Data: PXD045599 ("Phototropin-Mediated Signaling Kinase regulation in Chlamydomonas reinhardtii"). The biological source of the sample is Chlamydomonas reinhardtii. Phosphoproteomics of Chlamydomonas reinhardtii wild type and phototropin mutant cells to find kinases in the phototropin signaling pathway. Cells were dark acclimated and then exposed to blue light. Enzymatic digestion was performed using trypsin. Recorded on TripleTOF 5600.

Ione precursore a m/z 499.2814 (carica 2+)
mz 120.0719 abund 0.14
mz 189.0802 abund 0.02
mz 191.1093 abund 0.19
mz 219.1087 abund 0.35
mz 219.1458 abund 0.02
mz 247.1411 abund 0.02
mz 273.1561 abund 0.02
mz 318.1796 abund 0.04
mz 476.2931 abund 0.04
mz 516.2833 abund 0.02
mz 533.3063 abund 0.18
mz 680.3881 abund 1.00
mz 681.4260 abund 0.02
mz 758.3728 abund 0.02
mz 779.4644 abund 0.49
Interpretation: AFVFGSTIR [90%]
Mods: none; Formula: C47H72N12O12; Calculated monoisotopic mass: 996.5393 Da; Share of listed intensity explained: 23%; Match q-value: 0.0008
What each peak is:
219.1087  b2
533.3063  y5
318.1796  b3
516.2833  y5-NH3